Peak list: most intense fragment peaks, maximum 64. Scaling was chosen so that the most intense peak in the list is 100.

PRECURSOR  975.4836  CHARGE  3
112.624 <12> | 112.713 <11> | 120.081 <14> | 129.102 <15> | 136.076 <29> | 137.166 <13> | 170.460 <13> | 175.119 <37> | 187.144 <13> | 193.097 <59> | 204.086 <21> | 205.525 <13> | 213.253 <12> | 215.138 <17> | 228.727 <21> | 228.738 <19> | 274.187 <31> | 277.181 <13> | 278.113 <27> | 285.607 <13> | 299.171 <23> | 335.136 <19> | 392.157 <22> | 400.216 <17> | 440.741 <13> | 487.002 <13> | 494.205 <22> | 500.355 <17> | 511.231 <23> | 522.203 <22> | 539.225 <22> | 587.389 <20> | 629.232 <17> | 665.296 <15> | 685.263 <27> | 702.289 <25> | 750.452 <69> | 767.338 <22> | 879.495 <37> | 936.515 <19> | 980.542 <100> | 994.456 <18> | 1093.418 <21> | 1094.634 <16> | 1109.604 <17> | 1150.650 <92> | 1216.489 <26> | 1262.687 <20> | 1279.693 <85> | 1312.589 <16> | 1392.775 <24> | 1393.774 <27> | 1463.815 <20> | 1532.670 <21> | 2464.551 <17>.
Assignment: [Carbamidomethyl]-YGGGFYSTQDTINAIEGLTEYSLLVR (0.70); alternatively anything else (0.30)
Precursor neutral mass: 2923.429 Da
Annotated peaks:
y(8): 980.54
y(10): 1150.65
y(11): 1279.69
y(6): 750.45
a(1): 193.10
y(1): 175.12
y(7): 879.50
y(2): 274.19
Imm-Y: 136.08
y(12) M+1: 1393.77
b(2): 278.11
b(11)-H2O: 1216.49
b(6): 702.29
y(12): 1392.78
a(5): 511.23
int(INA): 299.17
b(4): 392.16
b(5): 539.23
b(14): 1532.67
y(5): 587.39
y(13): 1463.82
b(3): 335.14
y(4): 500.36
int(TI): 215.14
int(TINA): 400.22
Imm-F: 120.08
int(TI-CO): 187.14

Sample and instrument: Proteins were digested with trypsin. Which instrument? Q Exactive.